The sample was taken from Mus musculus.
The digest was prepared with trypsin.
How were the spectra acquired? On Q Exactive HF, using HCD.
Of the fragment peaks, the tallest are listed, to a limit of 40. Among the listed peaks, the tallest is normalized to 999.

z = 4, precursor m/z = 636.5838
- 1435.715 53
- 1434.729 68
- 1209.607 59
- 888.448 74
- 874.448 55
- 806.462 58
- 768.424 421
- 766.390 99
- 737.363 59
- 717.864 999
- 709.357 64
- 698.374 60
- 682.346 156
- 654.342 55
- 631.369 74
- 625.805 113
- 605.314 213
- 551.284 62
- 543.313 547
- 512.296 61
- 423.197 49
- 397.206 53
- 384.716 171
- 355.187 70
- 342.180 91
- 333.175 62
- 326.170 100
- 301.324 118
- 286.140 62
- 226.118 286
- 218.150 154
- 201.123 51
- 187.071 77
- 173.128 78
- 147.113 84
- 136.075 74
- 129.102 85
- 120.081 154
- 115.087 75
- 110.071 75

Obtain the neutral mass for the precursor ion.
The m/z less the proton mass (1.00728), all multiplied by 4, is 2542.306 Da.

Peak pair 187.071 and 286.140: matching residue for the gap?
The step is 99.069; valine (V) has residue mass 99.068 and matches it.

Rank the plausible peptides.
DAVHNSLWGNRIAPPFPQPLDAK, probability 99%

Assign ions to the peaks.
{"110.07": "imm(H)", "120.08": "imm(F)", "129.10": "y1-H2O", "147.11": "y1", "187.07": "b2", "201.12": "y2-NH3", "218.15": "y2", "226.12": "internal PQ", "286.14": "b3", "326.17": "internal PLD", "333.18": "y3", "342.18": "internal PPF", "384.72": "y7²⁺", "397.21": "internal PLDA", "423.20": "b4", "543.31": "y5", "551.28": "internal PQPLD", "625.81": "b11²⁺", "654.34": "y6-NH3", "682.35": "b12²⁺", "709.36": "b13-NH3²⁺", "717.86": "b13²⁺", "737.36": "b7", "766.39": "b14²⁺", "768.42": "y7", "888.45": "b16²⁺", "1434.73": "b13"}

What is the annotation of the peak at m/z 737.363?
m/z 737.363 corresponds to b7, i.e. the first 7 residues (DAVHNSL), charge 1+.